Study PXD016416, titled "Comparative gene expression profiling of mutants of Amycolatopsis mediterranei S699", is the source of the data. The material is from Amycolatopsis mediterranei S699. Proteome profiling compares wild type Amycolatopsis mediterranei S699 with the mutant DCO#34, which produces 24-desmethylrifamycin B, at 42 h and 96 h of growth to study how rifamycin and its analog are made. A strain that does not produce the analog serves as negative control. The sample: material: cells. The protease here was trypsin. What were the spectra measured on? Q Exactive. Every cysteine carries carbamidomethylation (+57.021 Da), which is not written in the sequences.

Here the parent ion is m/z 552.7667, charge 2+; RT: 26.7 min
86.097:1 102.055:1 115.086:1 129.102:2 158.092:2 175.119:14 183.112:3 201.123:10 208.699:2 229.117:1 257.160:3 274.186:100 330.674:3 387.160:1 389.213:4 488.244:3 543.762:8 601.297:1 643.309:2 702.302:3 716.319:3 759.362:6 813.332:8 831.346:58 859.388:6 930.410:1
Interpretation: EVSERDDVR (99%)
PTMs: none; Elemental formula: C43H73N15O19; Theoretical neutral mass: 1103.5207 Da; Intensity explained: 92%; Bonds covered: 7 of 8; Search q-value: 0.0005; Protein match: enoyl-CoA hydratase (RAM_08195, A0A9R0NT39); Observed mass: 1103.519 Da; Order not shown by the fragments: S3-E4
Interpreted peaks: 102.055 a1, 158.092 y1-17, 175.119 y1, 201.123 a2, 229.117 b2, 257.160 y2-17, 274.186 y2, 330.674 y5^2+, 387.160 RDD internal, 389.213 y3, 488.244 y8^2+, 543.762 precursor-18^2+, 601.297 b5, 643.309 y5-17, 716.319 b6, 813.332 b7-18, 831.346 b7, 859.388 y7-17, 930.410 b8